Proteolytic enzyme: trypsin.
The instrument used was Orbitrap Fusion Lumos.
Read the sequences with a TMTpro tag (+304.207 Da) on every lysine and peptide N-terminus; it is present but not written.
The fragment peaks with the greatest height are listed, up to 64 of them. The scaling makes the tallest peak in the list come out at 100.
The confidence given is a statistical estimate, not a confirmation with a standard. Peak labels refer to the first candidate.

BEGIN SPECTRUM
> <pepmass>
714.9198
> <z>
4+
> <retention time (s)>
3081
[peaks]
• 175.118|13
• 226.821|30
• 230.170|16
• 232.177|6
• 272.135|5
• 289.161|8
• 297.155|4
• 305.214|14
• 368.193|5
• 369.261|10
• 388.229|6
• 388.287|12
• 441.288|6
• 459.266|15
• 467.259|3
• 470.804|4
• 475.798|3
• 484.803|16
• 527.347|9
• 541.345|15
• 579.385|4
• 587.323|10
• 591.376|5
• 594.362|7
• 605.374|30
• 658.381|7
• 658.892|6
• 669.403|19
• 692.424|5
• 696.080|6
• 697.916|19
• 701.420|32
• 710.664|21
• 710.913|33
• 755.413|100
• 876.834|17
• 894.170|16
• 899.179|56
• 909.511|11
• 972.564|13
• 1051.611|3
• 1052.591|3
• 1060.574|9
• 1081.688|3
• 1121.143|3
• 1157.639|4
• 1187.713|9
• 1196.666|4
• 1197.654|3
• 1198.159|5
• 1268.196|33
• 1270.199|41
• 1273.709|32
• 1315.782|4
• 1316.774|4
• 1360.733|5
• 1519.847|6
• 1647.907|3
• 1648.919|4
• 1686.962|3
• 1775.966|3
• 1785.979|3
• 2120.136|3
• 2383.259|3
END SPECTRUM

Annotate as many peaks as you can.
  175.12 y1
  289.16 y2
  388.23 y3
  459.27 y4
  587.32 y5
  755.41 y7
  1187.71 y8
  594.36 y8 2+
  1315.78 y9
  1519.85 y11
  1647.91 y12
  1775.97 y13
  2120.14 y17
  1060.57 y17 2+
  369.26 b1 2+
  441.29 b3 2+
  484.80 b4 2+
  1081.69 b5
  541.35 b5 2+
  605.37 b6 2+
  669.40 b7 2+
  697.92 b8 2+
  701.42 b11 3+
  272.14 y2-NH3
  475.80 b4-H2O 2+
  710.66 prec-NH3 4+
  297.16 internal PAQ
  368.19 internal PAQA
  467.26 internal PAQAV
  305.21 intact tag
  710.91 prec-NH3 4+ isotope
  1648.92 y12 isotope

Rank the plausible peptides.
#1 KGSSLQQGFQKPAQAVNR - 99%

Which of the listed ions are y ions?
y1, y2, y3, y4, y5, y7, y8, y9, y11, y12, y13 and y17.

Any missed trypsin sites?
n = 1; after K1.

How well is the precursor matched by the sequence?
We calculate m/z 714.9211, so the error is -1.8 ppm.

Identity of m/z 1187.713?
The peak at m/z 1187.713 is the ion y8, which here means the last 8 residues (KPAQAVNR), charge 1+.